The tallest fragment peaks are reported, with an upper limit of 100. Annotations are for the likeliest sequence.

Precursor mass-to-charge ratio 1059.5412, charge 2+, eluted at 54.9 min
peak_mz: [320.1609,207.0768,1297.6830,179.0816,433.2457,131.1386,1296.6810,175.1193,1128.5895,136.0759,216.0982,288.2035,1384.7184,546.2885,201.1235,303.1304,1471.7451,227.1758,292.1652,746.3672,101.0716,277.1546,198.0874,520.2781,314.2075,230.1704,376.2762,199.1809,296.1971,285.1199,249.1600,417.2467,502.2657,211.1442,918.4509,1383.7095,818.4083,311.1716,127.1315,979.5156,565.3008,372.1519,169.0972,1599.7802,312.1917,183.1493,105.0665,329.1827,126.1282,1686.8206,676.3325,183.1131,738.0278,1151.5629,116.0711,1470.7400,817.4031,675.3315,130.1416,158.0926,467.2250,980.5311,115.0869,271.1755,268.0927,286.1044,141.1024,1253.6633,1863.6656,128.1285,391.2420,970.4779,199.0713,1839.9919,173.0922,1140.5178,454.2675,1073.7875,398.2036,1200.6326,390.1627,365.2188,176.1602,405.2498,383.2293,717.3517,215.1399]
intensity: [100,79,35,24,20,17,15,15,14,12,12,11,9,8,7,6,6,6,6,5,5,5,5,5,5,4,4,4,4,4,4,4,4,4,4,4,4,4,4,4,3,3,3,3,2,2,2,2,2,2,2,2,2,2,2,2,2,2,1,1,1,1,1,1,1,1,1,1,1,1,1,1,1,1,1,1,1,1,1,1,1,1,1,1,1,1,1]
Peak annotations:
175.1193	y1
288.2035	y2
417.2467	y3
546.2885	y4
675.3315	y5
746.3672	y6
817.4031	y7
918.4509	y8
1128.5895	y10
1296.6810	y12
1383.7095	y13
1470.7400	y14
207.0768	b1
320.1609	b2
433.2457	b3
520.2781	b4
1200.6326	b11
158.0926	y1-NH3
271.1755	y2-NH3
502.2657	b4-H2O
717.3517	b6-H2O
179.0816	a1
292.1652	a2
405.2498	a3
141.1024	internal PA-CO
169.0972	internal PA
173.0922	internal TA
183.1131	internal LS-H2O
183.1493	internal PL-CO
198.0874	internal SQ-H2O
199.1809	internal LL-CO
201.1235	internal LS
211.1442	internal PL
215.1399	internal LT
216.0982	internal SQ
227.1758	internal LL
285.1199	internal SQS-H2O
296.1971	internal LLS-H2O
303.1304	internal SQS
311.1716	internal LSQ-H2O
312.1917	internal PLT
314.2075	internal LLS
329.1827	internal LSQ
383.2293	internal APLT
390.1627	internal SQSS
454.2675	internal PLTAA
101.0716	imm Q
136.0759	imm Y
Best match: (+43.01)-YLLSQSSPAPLTAAEEELR (0.99)
PTMs: carbamylation on the N-terminus; Calculated mass: 2117.0641 Da; Mass error: +1.8 ppm; Backbone bonds with an ion: 16 of 18; Species: Homo sapiens

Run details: This sample is of Homo sapiens origin. Sample details: strain: U1810; material: lung cancer cell line cells; time: 32 h after transfection; method: TMT-10plex, HiRIEF, Q Exactive. Digestion: trypsin. Method used for fragmentation: HCD.